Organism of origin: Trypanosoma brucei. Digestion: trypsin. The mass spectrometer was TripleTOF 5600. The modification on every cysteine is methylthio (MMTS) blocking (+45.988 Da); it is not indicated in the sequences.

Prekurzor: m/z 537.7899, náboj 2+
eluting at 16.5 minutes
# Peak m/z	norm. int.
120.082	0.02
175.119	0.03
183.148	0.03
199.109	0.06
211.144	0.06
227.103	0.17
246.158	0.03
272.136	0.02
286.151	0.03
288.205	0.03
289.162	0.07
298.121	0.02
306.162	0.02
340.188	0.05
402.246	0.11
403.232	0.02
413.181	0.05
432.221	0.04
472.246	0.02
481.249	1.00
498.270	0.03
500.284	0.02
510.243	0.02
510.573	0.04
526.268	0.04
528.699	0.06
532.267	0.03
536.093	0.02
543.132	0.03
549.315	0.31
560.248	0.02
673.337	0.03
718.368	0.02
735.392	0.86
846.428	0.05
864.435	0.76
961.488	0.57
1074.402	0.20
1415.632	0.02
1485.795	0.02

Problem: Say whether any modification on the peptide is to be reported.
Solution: No modification to report.

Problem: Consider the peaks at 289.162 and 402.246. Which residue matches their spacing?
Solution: The difference is 113.084, which corresponds to leucine or isoleucine (L/I), residue mass 113.084.

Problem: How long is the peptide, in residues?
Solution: Residues: 8.

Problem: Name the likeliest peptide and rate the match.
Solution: IPEWFLNR 0.99

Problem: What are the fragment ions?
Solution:
175.119 → y1
289.162 → y2
402.246 → y3
549.315 → y4
735.392 → y5
864.435 → y6
961.488 → y7
481.249 → y7^2
211.144 → b2
340.188 → b3
526.268 → b4
673.337 → b5
272.136 → y2-NH3
718.368 → y5-NH3
846.428 → y6-H2O
472.246 → y7-H2O^2
183.148 → a2
498.270 → a4
199.109 → int. PE-CO
227.103 → int. PE
413.181 → int. PEW
560.248 → int. PEWF
120.082 → immonium F

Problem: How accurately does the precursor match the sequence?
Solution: The m/z should be 537.7902 in theory, so the error is -0.5 ppm.

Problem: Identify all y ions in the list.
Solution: y1, y2, y3, y4, y5, y6 and y7.